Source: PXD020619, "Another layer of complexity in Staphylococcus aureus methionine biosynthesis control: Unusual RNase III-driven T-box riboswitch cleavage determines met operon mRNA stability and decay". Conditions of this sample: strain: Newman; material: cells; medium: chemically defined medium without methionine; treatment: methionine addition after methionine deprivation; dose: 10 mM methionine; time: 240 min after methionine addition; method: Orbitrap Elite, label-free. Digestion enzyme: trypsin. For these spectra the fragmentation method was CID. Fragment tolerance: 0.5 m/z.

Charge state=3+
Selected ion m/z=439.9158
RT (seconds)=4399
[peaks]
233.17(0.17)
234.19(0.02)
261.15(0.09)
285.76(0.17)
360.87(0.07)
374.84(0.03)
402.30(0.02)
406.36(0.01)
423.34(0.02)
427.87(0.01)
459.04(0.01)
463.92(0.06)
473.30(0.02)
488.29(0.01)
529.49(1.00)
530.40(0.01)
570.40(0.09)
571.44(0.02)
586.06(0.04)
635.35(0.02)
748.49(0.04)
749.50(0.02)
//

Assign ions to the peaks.
402.30: y3 +VQR, 473.30: y4 +A, 570.40: y5 +P, 285.76: y5 2+, 463.92: y8 2+ +DKI, 529.49: y9 2+ +M, 586.06: y10 2+ +I, 261.15: b2 +FI, 635.35: b5 +MDK, 748.49: b6 +I, 374.84: b6 2+, 423.34: b7 2+ +P, 233.17: a2, 571.44: y5 iso1, 749.50: b6 iso1

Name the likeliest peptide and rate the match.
{"FIMDKIPAVQR": "firm, 99%"}

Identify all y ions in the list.
y3, y4, y5, y8, y9 and y10.

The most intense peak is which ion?
The peak at m/z 529.49 belongs to y9 2+, i.e. the last 9 residues (MDKIPAVQR), charge 2+.